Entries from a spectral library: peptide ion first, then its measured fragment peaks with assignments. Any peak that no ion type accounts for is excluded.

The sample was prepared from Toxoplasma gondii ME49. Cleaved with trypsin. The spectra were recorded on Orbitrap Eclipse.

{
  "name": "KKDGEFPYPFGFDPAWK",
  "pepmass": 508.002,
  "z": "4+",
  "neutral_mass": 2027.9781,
  "data": {"120.080": [100, "Imm-F"], "129.101": [12, "b2 2+"], "136.075": [24, "Imm-Y"], "147.112": [8, "y1"], "159.091": [14, "Imm-W"], "169.096": [7, "int PA"], "177.101": [13, "int FG-CO"], "205.096": [7, "int FG"], "217.133": [16, "int FP-CO"], "233.128": [18, "int PY-CO"], "235.107": [8, "int FD-CO"], "245.128": [8, "int FP"], "251.145": [17, "y4 2+"], "261.123": [9, "int PY"], "263.103": [7, "int FD"], "284.123": [5, "int DPA"], "302.150": [5, "int PFG"], "320.124": [5, "int GFD"], "333.192": [28, "y2"], "353.183": [4, "b6 2+"], "355.176": [12, "int PAW"], "401.708": [28, "b7 2+"], "404.229": [12, "y3"], "474.235": [5, "b8-H2O 2+"], "483.240": [55, "b8 2+"], "501.282": [91, "y4"], "531.766": [14, "b9 2+"], "564.246": [5, "int PFGFD"], "616.310": [18, "y5"], "633.810": [7, "b11 2+"], "705.360": [13, "b6"], "763.378": [9, "y6"], "802.411": [16, "b7"], "820.398": [39, "y7"], "965.472": [21, "b8"], "967.469": [14, "y8"]}
}
Reliability: 0.99

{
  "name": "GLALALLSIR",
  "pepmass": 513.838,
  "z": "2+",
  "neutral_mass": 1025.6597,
  "data": {"86.096": [21, "Imm-L/I"], "143.118": [36, "a2"], "157.134": [12, "int LA-CO"], "158.092": [1, "y1-NH3"], "171.113": [38, "b2"], "173.129": [1, "int LS-CO"], "175.119": [8, "y1"], "185.129": [11, "int LA"], "201.124": [2, "int LS"], "242.150": [47, "b3"], "256.166": [5, "int ALA"], "271.178": [2, "y2-NH3"], "288.204": [4, "y2"], "298.213": [3, "int LAL"], "327.240": [5, "a4"], "355.235": [5, "b4"], "358.209": [3, "y3-NH3"], "369.251": [2, "int LALA"], "375.236": [20, "y3"], "398.277": [6, "a5"], "426.272": [7, "b5"], "471.294": [2, "y4-NH3"], "488.320": [31, "y4"], "504.834": [5, "precursor-H2O 2+"], "511.361": [2, "a6"], "539.356": [3, "b6"], "601.404": [50, "y5"], "654.430": [1, "y6-H2O"], "655.418": [1, "y6-NH3"], "672.442": [100, "y6"], "785.525": [46, "y7"], "856.562": [45, "y8"]}
}
Reliability: 0.99

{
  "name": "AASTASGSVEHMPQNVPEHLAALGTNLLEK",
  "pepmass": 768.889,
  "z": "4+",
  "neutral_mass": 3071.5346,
  "data": {"110.071": [16, "Imm-H"], "115.086": [34, "a2"], "143.082": [42, "b2"], "147.114": [11, "y1"], "159.077": [10, "int AS"], "171.076": [14, "int ST-H2O"], "189.088": [11, "int ST"], "214.119": [11, "int NV"], "226.119": [23, "int PQ"], "230.114": [12, "b3"], "258.144": [12, "y2-H2O"], "276.156": [11, "y2"], "313.151": [21, "b4-H2O"], "366.179": [14, "int VEH"], "384.189": [12, "b5-H2O"], "640.377": [19, "y12 2+"], "753.418": [44, "y14 2+"], "774.439": [35, "y7"], "862.115": [39, "y24 3+"], "887.520": [32, "y8"], "891.124": [100, "y25 3+"], "914.803": [68, "y26 3+"], "948.484": [34, "y27 3+"], "958.557": [35, "y9"], "972.529": [62, "y18 2+"], "977.493": [42, "y28 3+"], "1029.593": [64, "y10"], "1038.046": [31, "y19 2+"], "1106.587": [20, "y20 2+"], "1142.673": [18, "y11"], "1505.835": [45, "y14"]}
}
Reliability: 0.99